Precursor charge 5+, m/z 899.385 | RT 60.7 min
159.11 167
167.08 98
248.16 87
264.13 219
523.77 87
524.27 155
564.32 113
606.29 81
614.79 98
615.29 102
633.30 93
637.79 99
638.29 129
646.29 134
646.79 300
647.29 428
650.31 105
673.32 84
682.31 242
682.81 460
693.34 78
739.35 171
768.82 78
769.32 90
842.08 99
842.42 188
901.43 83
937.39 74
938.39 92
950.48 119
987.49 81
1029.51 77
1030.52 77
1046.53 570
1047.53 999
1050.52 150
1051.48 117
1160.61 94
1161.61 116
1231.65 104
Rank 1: MAS(ph)PPPSGPPSAAHTPFHQS(ph)PVEEKSEPQDFQEDSWGDTK (prob. 10%) / MASPPPSGPPSAAHT(ph)PFHQS(ph)PVEEKSEPQDFQEDSWGDTK (prob. 5%) / MASPPPSGPPSAAHTPFHQS(ph)PVEEKS(ph)EPQDFQEDSWGDTK (prob. 5%) / MAS(ph)PPPSGPPSAAHTPFHQSPVEEKS(ph)EPQDFQEDSWGDTK (prob. 5%)
The peaks do not settle the modification site.
Precursor neutral mass: 4491.889 Da
Matched peaks (top candidate):
248.16 y2
606.29 y5
650.31 b7-H3PO4
901.43 b10-H3PO4
937.39 y8

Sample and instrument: Biological source: Mus musculus. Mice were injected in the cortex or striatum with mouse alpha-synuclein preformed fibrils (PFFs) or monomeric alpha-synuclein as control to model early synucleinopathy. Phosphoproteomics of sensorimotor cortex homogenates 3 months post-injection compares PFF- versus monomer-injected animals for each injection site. The sample: strain: C57; material: sensorimotor cortex homogenate; treatment: alpha-synuclein preformed fibrils; time: 3 months post-injection; extract: phosphopeptide enrichment (PolyMAC). Protein digestion was performed with trypsin. Spectra were acquired by HCD fragmentation; the instrument was Orbitrap Fusion Lumos.